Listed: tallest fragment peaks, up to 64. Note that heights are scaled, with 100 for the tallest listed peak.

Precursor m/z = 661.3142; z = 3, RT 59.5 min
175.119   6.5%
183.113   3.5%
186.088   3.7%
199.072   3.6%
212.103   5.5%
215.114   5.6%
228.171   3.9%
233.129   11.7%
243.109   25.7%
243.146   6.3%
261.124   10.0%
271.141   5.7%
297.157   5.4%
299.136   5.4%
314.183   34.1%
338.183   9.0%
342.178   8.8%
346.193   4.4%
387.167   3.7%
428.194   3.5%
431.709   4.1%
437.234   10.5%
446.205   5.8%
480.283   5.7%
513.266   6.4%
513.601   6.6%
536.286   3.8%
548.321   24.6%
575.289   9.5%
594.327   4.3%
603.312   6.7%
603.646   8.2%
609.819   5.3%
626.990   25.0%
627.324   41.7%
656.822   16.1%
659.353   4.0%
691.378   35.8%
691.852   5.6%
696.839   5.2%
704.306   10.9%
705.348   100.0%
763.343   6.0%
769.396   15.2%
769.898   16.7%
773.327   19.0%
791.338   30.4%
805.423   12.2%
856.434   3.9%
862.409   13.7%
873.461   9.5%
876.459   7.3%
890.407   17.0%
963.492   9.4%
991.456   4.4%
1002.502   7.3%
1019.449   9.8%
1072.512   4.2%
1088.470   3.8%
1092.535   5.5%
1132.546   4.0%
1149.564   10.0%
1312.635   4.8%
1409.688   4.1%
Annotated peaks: {"228.171": "y2-H2O", "299.136": "PNS internal", "346.193": "y6++", "387.167": "b7-H2O++", "446.205": "PNSF internal", "480.283": "y4", "594.327": "y5", "691.378": "y6", "704.306": "b6", "763.343": "a7", "773.327": "b7-H2O", "791.338": "b7", "805.423": "y7", "862.409": "a8", "876.459": "y8", "890.407": "b8", "963.492": "y9", "991.456": "a9", "1019.449": "b9", "1088.470": "b10-H2O", "1092.535": "y10"}
Interpretation: MGRETESVESANPNSFVK
ID confidence: 99%
Modifications: none | Elemental formula: C82H132N24O31S | Monoisotopic mass: 1980.9211 Da | Bond coverage: 9 of 17 | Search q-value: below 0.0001 | Protein's organism: Fusobacterium nucleatum | Neutral mass: 1980.921 Da | Stretches of unproven order: M1-E6, S15-K18

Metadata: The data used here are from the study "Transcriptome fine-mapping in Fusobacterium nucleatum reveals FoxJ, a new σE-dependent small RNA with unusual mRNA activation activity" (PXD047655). Sample organism: Fusobacterium nucleatum subsp. nucleatum ATCC 23726. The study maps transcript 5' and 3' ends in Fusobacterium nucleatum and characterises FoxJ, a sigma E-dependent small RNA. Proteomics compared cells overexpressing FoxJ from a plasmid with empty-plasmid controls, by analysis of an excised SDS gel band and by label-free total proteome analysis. Sample details: strain: ATCC 23726; material: cells; genome: NZ_CP028109.1. Protein digestion was performed with trypsin. MS/MS on Orbitrap Fusion, fragmentation by HCD.